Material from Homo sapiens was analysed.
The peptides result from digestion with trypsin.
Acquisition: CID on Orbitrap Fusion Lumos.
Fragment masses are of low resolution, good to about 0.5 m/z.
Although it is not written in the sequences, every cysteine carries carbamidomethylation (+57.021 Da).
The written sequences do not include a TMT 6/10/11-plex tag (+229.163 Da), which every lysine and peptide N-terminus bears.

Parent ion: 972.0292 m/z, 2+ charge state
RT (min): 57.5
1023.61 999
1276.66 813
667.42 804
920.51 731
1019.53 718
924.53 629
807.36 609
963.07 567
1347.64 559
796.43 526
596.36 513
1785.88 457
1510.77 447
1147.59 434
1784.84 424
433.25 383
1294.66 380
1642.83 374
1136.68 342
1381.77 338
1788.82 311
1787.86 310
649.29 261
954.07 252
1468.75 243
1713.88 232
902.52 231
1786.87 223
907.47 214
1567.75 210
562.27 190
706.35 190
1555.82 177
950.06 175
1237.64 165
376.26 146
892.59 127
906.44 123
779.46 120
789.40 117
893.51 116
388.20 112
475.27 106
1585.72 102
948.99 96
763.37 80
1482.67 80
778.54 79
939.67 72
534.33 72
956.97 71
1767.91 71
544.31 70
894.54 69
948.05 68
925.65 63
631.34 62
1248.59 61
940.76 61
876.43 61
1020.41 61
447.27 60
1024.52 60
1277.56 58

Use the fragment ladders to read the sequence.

The precursor ion (m/z 972.0292, charge 2+) has a neutral mass of 1942.044 Da.

Stepping through the y ions from the C-terminus, beginning from water plus a proton (19.018):
y1 376.26: +357.24 = K(+229.16)
y2 433.25: +56.99 = G
y3 596.36: +163.11 = Y
y4 667.42: +71.06 = A
y5 796.43: +129.01 = E
y6 924.53: +128.10 = Q
y7 1023.61: +99.08 = V
y8 1136.68: +113.07 = L/I
y9 1237.64: +100.96 = T
y10 1294.66: +57.02 = G
y11 1381.77: +87.11 = S
y12 1468.75: +86.98 = S
y13 1555.82: +87.07 = S
y14 1642.83: +87.01 = S
Interval from the last y ion to the full peptide (MH+): 300.22 = A with the terminal +229.16

b series, read from the N-terminus, starting from a proton (1.007):
b2 388.20: +387.19 = a gap that fits A + S, or G + T, after taking off the terminal +229.16 (order open)
b3 475.27: +87.07 = S
b4 562.27: +87.00 = S
b5 649.29: +87.02 = S
b6 706.35: +57.06 = G
b7 807.36: +101.01 = T
b8 920.51: +113.15 = L/I
b9 1019.53: +99.02 = V
b10 1147.59: +128.06 = Q
b11 1276.66: +129.07 = E
b12 1347.64: +70.98 = A
b13 1510.77: +163.13 = Y
b14 1567.75: +56.98 = G
Gap between the last b ion and the whole peptide (MH+, less water): 357.29 = K(+229.16)

Calculated mass 1942.041 Da; matched peptide ASSSSGTIVQEAYGK. The ladders do not distinguish L from I.

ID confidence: 0.99
Ion assignments: y1+ (376.26); y2+ (433.25); y3+ (596.36); y4+ (667.42); y5+ (796.43); y6+ (924.53); y7+ (1023.61); y8+ (1136.68); y9+ (1237.64); y10+ (1294.66); y11+ (1381.77); y12+ (1468.75); y13+ (1555.82); y14+ (1642.83); b2+ (388.20); b3+ (475.27); b4+ (562.27); b5+ (649.29); b6+ (706.35); b7+ (807.36); b8+ (920.51); b9+ (1019.53); b10+ (1147.59); b11+ (1276.66); b12+ (1347.64); b13+ (1510.77); b14+ (1567.75); y6-H2O+ (906.44); y6-NH3+ (907.47); b4-H2O+ (544.31); b5-H2O+ (631.34); b7-H2O+ (789.40); b8-H2O+ (902.52); a3+ (447.27); a4+ (534.33); a11+ (1248.59); a13+ (1482.67); y5-NH3+ or a7+ (779.46); prec-H2O++ (963.07); y6+ isotope (925.65); b9+ isotope (1020.41); y7+ isotope (1024.52); b11+ isotope (1277.56)